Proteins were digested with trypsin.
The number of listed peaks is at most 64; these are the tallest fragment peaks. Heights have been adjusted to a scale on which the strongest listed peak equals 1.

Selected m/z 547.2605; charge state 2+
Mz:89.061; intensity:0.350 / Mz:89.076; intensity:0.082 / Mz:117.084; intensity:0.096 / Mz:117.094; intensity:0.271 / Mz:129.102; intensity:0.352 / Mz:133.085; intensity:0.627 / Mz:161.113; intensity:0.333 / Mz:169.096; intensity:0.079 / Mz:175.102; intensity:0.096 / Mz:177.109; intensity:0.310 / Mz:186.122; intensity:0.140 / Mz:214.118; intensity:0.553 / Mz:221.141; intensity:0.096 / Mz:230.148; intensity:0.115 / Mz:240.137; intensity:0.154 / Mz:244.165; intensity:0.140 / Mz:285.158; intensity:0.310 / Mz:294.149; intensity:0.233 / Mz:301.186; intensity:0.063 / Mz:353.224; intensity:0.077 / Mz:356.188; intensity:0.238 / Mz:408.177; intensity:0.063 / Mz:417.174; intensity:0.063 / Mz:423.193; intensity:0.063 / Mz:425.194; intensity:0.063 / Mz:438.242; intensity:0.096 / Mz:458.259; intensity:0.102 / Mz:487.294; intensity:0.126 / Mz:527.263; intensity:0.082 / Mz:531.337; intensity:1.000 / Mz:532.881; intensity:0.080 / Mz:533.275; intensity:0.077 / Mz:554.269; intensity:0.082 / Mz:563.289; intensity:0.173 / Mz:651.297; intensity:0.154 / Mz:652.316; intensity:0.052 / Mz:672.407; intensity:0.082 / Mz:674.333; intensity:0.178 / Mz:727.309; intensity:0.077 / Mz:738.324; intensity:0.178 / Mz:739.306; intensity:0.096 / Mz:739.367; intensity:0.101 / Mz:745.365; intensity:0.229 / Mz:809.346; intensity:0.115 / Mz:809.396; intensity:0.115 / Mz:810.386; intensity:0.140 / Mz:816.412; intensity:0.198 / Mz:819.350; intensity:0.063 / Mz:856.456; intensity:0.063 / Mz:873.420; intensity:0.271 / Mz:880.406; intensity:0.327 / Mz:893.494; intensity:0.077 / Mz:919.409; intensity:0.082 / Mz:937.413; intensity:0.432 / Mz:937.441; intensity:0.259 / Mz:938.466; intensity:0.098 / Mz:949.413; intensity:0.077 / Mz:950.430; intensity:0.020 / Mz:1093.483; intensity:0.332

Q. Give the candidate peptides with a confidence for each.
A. (cam)-VGAASEVEM(ox)K
Confidence: 0.85
Other contenders: -

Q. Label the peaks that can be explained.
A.
129.102  a1
186.122  a2
214.118  b2
230.148  y2-CH4SO
285.158  b3
294.149  y2
356.188  b4
423.193  y3
458.259  y4-CH4SO
651.297  y5
674.333  y6-CH4SO
738.324  y6
816.412  y8-CH4SO
880.406  y8
919.409  y9-H2O
937.441  y9

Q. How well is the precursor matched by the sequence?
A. The mass error is -5.2 ppm, as the calculated m/z is 547.2633.

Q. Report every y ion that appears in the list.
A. y2, y3, y5, y6, y8 and y9.

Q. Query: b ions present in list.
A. b2, b3 and b4.